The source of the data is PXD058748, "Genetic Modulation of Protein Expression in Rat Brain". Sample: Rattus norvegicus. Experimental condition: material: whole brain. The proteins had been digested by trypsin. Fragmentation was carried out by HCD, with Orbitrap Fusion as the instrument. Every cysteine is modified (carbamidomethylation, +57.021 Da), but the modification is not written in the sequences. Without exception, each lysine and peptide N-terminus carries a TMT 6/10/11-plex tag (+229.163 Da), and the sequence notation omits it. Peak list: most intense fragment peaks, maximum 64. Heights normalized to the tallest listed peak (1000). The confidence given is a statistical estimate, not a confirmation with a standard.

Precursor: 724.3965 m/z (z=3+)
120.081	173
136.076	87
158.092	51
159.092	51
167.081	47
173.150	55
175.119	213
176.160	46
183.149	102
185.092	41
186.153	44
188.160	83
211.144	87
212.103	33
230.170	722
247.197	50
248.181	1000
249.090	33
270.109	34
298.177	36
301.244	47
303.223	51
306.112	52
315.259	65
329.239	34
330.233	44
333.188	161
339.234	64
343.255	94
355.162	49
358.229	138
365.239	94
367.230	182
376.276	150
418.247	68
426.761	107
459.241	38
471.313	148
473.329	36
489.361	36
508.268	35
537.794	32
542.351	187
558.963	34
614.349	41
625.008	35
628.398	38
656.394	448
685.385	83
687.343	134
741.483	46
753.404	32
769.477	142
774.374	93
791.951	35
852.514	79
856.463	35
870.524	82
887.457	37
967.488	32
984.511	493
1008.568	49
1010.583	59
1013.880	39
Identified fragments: tag ion at 230.17, y10 at 984.51, b4 at 656.39, y1 at 175.12, b3 at 542.35, y3 at 333.19, b2 at 471.31, b5 at 769.48, b1 at 358.23, y7 at 687.34, y8 at 774.37, b6 at 870.52, b6-18 at 852.51, b8-64 at 1010.58, int. TM(ox)G at 306.11, y1-17 at 158.09, int. PAAD at 355.16, a5 at 741.48, a1 at 330.23, a4 at 628.40, y9 at 887.46, int. PLS at 298.18, y10-17 at 967.49
Matches:
- QLANITM(ox)GLPLSPAADSAR (prob. 0.99)
Modified residues: oxidation on M7 | Formula: C90[13C]4H160N25[15N]O30S | Monoisotopic mass: 2170.1619 Da | Precursor error: +2.7 ppm | Backbone bonds with an ion: 12 of 18 | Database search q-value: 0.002 | Organism: Rattus norvegicus | Stretches of unproven order: M7-L9, P13-D16, S17-A18